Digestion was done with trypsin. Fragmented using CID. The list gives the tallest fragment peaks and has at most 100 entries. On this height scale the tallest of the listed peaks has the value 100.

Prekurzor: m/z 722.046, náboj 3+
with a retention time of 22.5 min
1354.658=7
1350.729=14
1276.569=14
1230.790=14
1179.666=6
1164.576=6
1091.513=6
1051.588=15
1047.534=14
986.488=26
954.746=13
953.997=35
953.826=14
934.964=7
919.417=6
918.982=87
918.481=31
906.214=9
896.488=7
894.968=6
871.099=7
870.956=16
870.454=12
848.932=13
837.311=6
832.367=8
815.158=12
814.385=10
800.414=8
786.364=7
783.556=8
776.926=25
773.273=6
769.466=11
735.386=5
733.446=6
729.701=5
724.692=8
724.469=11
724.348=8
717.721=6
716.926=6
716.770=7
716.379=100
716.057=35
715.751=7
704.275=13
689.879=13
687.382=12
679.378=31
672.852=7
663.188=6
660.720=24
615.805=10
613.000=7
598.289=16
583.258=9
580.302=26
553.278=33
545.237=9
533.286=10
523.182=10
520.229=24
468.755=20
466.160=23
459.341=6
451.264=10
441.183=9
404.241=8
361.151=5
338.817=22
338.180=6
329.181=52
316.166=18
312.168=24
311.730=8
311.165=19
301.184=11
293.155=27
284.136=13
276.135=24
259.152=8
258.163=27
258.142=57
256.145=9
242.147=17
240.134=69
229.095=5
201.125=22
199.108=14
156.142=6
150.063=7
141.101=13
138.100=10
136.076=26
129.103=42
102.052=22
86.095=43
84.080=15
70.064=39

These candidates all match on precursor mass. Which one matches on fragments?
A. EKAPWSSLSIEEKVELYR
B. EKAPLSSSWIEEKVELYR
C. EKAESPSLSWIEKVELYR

EKAPWSSLSIEEKVELYR, labeled A.

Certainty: very strong
Explained peaks:
y2 +YR: 338.180
y3 +L: 451.264
y4 +E: 580.302
y5 +V: 679.378
y6²⁺ +K: 404.241
y7²⁺ +E: 468.755
y8²⁺ +E: 533.286
y11²⁺ +LSI: 689.879
y13²⁺ +SS: 776.926
y15²⁺ +PW: 918.481
y16²⁺ +A: 953.997
b2 +EK: 258.142
b3 +A: 329.181
b7: 786.364
b9 +LS: 986.488
y8-H2O: 1047.534
b2-H2O: 240.134
b15-NH3²⁺: 848.932
a3: 301.184
prec-H2O³⁺: 716.057
prec-NH3³⁺: 716.379
PW-CO internal: 256.145
PW internal: 284.136
WSS internal: 361.151
Imm-P: 70.064
Imm-K-NH3: 84.080
Imm-L/I: 86.095
Imm-Y: 136.076